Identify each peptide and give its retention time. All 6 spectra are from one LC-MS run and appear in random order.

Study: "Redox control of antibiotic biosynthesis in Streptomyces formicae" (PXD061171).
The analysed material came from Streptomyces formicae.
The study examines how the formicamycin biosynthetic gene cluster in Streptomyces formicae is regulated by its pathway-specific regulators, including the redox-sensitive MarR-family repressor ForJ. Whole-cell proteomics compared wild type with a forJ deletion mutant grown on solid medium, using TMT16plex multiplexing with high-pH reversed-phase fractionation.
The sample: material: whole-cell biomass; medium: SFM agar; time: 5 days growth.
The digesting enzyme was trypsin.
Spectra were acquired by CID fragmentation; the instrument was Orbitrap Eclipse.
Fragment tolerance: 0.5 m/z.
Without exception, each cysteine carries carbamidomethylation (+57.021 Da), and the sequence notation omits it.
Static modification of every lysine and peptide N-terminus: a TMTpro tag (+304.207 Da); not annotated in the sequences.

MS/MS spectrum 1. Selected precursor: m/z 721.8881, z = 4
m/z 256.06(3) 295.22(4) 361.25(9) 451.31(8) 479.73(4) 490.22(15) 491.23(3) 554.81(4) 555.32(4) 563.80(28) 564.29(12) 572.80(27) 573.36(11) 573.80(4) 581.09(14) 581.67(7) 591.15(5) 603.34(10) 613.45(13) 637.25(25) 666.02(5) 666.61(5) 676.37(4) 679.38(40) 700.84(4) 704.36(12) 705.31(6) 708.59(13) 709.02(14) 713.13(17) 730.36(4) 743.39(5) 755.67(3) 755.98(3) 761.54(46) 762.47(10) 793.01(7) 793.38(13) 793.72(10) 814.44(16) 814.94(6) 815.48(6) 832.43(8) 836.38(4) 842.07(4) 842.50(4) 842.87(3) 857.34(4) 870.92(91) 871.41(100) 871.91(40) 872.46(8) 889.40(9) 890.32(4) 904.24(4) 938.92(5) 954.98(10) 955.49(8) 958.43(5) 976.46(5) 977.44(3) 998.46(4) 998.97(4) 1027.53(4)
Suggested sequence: FVTDQGVLHTGPALPASGAGTLEWR, 0.99
Interpreted peaks: 361.25 y2; 490.22 y3; 491.23 y3 isotope; 572.80 y11++; 603.34 y4; 704.36 y5; 705.31 y5 isotope; 730.36 b11++; 743.39 y6-H2O; 761.54 y6; 762.47 y6 isotope; 814.44 b13++ or y7-H2O; 832.43 y7; 870.92 b14++; 889.40 y8; 890.32 y8 isotope; 954.98 b16++; 976.46 y9; 977.44 y9 isotope
Elution time: 83.7 minutes

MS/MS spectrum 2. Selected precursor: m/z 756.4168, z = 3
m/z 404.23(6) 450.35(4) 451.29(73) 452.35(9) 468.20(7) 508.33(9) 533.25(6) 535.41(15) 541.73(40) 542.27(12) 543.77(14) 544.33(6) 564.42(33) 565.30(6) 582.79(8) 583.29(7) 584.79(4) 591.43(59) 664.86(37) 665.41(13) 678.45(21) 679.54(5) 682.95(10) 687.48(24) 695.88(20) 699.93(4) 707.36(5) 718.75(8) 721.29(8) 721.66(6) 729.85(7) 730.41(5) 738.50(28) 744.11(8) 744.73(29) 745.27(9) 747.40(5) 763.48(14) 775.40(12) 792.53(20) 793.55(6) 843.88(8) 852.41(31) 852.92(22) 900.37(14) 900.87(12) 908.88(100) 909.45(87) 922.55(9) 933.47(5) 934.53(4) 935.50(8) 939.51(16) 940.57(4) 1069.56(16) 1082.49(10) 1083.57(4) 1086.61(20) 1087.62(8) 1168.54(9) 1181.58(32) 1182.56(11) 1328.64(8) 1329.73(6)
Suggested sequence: VSSDQNFVFFNNLK, 0.99
Interpreted peaks: 404.23 b1; 451.29 y1; 452.35 y1 isotope; 541.73 b7++; 543.77 y6++; 564.42 y2; 565.30 y2 isotope; 591.43 b8++; 664.86 b9++; 678.45 y3; 679.54 y3 isotope; 738.50 b10++; 775.40 y4-NH3; 792.53 y4; 793.55 y4 isotope; 852.41 b12++; 908.88 b13++; 922.55 y5-NH3; 935.50 b6; 939.51 y5; 940.57 y5 isotope; 1069.56 y6-NH3; 1082.49 b7; 1083.57 b7 isotope; 1086.61 y6; 1087.62 y6 isotope; 1181.58 b8; 1182.56 b8 isotope; 1328.64 b9; 1329.73 b9 isotope
Elution time: 89.4 minutes

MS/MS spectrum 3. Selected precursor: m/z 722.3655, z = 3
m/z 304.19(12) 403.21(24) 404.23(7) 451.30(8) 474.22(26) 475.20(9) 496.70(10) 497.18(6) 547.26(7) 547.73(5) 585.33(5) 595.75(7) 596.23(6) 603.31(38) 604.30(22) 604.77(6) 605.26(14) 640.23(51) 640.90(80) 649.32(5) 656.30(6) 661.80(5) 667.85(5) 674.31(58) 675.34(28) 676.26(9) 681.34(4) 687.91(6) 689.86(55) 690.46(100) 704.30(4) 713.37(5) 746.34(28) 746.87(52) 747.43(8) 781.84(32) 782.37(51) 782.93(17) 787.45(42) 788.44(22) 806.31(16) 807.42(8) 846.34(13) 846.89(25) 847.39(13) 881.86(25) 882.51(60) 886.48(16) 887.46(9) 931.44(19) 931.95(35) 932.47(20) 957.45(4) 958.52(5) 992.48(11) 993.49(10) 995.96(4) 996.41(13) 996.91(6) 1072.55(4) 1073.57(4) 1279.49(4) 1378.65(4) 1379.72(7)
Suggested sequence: ADWEWTDAVLAEAVER, 0.99
Interpreted peaks: 304.19 y2; 403.21 y3; 404.23 y3 isotope; 474.22 y4; 475.20 y4 isotope; 496.70 b5++; 547.26 b6++; 585.33 y5-H2O; 603.31 y5; 604.77 b7++; 640.23 b8++; 649.32 a3; 656.30 y6-H2O; 674.31 y6; 675.34 y6 isotope; 689.86 b9++; 746.87 b10++; 782.37 b11++; 787.45 y7; 788.44 y7 isotope; 806.31 b4; 807.42 b4 isotope; 846.89 b12++; 881.86 b13++; 886.48 y8; 887.46 y8 isotope; 931.95 b14++; 957.45 y9; 992.48 b5; 996.41 b15++; 1072.55 y10; 1279.49 b8; 1378.65 b9
Elution time: 99.8 minutes

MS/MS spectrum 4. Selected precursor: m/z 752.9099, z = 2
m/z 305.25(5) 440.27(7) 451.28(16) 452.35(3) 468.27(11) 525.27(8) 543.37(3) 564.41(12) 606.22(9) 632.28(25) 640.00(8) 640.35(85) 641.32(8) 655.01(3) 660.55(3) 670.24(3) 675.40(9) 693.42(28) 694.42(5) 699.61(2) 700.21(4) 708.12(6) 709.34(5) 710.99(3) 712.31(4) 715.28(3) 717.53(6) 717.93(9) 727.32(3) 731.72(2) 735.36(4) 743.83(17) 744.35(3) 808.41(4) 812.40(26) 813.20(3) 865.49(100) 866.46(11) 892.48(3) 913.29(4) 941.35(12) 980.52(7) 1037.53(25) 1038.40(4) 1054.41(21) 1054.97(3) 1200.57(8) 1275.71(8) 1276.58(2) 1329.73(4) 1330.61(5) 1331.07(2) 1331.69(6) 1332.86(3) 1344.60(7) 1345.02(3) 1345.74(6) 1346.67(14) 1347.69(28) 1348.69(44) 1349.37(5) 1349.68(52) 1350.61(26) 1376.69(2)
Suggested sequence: YGDGDELK, 0.99
Interpreted peaks: 440.27 a1; 451.28 y1; 452.35 y1 isotope; 468.27 b1; 525.27 b2; 564.41 y2; 640.35 b3; 641.32 b3 isotope; 675.40 y3-H2O; 693.42 y3; 694.42 y3 isotope; 743.83 precursor-H2O++; 808.41 y4; 812.40 b5; 865.49 y5; 866.46 y5 isotope; 941.35 b6; 980.52 y6; 1037.53 y7; 1038.40 y7 isotope; 1054.41 b7
Elution time: 54.1 minutes

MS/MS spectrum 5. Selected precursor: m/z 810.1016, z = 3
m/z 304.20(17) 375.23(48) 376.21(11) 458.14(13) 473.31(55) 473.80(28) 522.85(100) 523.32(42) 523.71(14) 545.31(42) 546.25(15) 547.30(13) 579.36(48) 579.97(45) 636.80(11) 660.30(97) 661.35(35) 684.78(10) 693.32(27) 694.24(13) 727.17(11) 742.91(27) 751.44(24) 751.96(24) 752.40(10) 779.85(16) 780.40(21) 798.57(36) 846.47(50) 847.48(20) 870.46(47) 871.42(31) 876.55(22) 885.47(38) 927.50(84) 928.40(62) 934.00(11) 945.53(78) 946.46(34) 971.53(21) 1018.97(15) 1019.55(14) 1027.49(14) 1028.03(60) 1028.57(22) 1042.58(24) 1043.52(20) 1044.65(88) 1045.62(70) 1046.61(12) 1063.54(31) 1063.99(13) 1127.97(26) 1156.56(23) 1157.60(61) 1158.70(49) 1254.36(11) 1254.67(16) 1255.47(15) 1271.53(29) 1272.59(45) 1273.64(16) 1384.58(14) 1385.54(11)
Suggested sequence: LEIADVVIDNDGPIDGLAER, 0.99
Interpreted peaks: 304.20 y2; 375.23 y3; 376.21 y3 isotope; 545.31 y5; 546.25 y5 isotope; 660.30 y6; 661.35 y6 isotope; 693.32 y13++; 751.44 b11++; 780.40 b12++; 846.47 b5; 847.48 b5 isotope; 870.46 y8; 871.42 y8 isotope; 927.50 y9; 928.40 y9 isotope; 945.53 b6; 946.46 b6 isotope; 1028.03 b17++; 1042.58 y10; 1043.52 y10 isotope; 1044.65 b7; 1045.62 b7 isotope; 1063.54 b18++; 1127.97 b19++; 1156.56 y11; 1157.60 b8; 1158.70 b8 isotope; 1254.67 b9-H2O; 1255.47 b9-H2O isotope; 1271.53 y12; 1272.59 b9; 1273.64 b9 isotope; 1384.58 y13; 1385.54 y13 isotope
Elution time: 95.7 minutes

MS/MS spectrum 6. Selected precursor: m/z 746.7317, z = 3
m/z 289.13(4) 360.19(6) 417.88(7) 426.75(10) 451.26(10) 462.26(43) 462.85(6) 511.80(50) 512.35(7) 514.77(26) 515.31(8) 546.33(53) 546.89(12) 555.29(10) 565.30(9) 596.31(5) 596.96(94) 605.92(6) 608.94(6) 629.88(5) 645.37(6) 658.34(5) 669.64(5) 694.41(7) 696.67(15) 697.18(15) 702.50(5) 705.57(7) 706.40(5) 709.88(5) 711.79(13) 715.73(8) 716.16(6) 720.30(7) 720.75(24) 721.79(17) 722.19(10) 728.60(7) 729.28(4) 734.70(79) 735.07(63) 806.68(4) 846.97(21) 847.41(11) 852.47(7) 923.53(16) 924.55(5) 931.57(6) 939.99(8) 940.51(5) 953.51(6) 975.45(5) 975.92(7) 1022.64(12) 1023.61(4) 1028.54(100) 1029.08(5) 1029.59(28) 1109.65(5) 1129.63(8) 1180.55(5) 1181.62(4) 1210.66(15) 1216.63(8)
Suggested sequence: AIDTFAVSTPGTNIWAGRG, 0.99
Interpreted peaks: 289.13 y3; 360.19 y4; 426.75 b5++; 462.26 b6++; 511.80 b7++; 514.77 y10++; 546.33 y5; 555.29 b8++; 565.30 y11++; 596.96 b9-H2O++; 605.92 b9++; 608.94 y12++; 645.37 b10-H2O++; 658.34 y13++; 705.57 b4; 846.97 b14++; 852.47 b5; 923.53 b6; 924.55 b6 isotope; 931.57 y9; 939.99 b15++; 975.45 b16++; 1022.64 b7; 1023.61 b7 isotope; 1028.54 y10; 1109.65 b8; 1129.63 y11; 1210.66 b9; 1216.63 y12
Elution time: 86.5 minutes